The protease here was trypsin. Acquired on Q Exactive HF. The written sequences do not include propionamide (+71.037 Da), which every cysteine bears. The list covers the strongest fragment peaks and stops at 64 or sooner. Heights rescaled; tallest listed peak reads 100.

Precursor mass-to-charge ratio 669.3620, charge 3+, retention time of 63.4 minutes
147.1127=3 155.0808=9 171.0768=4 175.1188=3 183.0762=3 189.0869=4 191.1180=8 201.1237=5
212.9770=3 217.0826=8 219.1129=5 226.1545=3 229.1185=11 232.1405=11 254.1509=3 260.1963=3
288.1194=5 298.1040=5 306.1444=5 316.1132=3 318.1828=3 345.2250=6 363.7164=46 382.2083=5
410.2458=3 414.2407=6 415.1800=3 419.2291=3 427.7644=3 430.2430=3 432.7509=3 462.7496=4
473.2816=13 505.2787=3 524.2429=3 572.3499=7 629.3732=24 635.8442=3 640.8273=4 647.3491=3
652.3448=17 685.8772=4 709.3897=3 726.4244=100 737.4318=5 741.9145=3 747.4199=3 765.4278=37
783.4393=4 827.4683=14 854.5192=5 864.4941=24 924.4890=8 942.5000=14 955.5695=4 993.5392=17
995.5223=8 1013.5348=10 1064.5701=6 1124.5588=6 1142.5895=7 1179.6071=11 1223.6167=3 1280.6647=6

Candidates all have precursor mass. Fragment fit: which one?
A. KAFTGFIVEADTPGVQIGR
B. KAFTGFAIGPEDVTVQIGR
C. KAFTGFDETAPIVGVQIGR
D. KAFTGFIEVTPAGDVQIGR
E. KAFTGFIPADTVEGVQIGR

Candidate A, KAFTGFIVEADTPGVQIGR. b and y ions matched to peaks: 23 for A, 7 for B, 8 for C, 10 for D and 9 for E.

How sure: 0.99
Annotated peaks: 726.42 (y7), 363.72 (y7^2+), 765.43 (b7), 629.37 (y6), 864.49 (b8), 993.54 (b9), 652.34 (b6), 827.47 (y8), 942.50 (y9), 473.28 (y4), 232.14 (y2), 229.12 (int(VE)), 1179.61 (b11), 1013.53 (y10), 155.08 (int(PG)), 217.08 (int(DT)), 924.49 (y9-H2O), 995.52 (y10-H2O), 191.12 (int(AF-CO)), 572.35 (y5), 1142.59 (y11), 1124.56 (y11-H2O), 1064.57 (b10), 1280.66 (b12), 345.23 (y3), 414.24 (y8^2+), 288.12 (int(ADT)), 382.21 (int(PGVQ)), 298.10 (int(EAD-H2O)), 306.14 (int(FTG)), 201.12 (int(VE-CO)), 737.43 (a7), 219.11 (int(AF)), 462.75 (y9-H2O^2+), 640.83 (b12^2+), 189.09 (int(DT-CO)), 415.18 (int(VEAD)), 318.18 (int(GFI)), 316.11 (int(EAD)), 175.12 (y1), 430.24 (b4-H2O), 709.39 (y7-NH3), 747.42 (b7-H2O), 505.28 (b5), 432.75 (b8^2+), 254.15 (int(PGV)), 419.23 (int(TGFI))